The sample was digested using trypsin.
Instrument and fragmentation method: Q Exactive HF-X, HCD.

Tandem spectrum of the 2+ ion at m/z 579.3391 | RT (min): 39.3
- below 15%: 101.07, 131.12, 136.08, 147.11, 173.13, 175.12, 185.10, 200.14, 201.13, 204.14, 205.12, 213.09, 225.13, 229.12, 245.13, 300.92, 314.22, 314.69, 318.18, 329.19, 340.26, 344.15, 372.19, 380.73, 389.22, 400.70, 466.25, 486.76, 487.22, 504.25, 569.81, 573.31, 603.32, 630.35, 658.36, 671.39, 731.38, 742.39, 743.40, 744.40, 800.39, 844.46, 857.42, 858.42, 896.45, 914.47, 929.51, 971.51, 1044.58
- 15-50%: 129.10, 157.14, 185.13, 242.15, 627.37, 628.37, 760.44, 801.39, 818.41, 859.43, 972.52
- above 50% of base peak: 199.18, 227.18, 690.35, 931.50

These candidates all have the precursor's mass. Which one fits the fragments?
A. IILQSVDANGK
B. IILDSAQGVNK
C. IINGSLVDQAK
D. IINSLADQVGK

A, that is, IILQSVDANGK. Ion matches (b and y): 13 for A, 7 for B, 5 for C and 6 for D.

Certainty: confident, 99%
Identified fragments:
147.11 → y1
204.14 → y2
318.18 → y3
389.22 → y4
504.25 → y5
603.32 → y6
690.35 → y7
818.41 → y8
931.50 → y9
466.25 → y9^2
1044.58 → y10
227.18 → b2
340.26 → b3
129.10 → y1-H2O
372.19 → y4-NH3
487.22 → y5-NH3
800.39 → y8-H2O
801.39 → y8-NH3
400.70 → y8-H2O^2
914.47 → y9-NH3
199.18 → a2
242.15 → internal LQ
329.19 → internal LQS
101.07 → immonium Q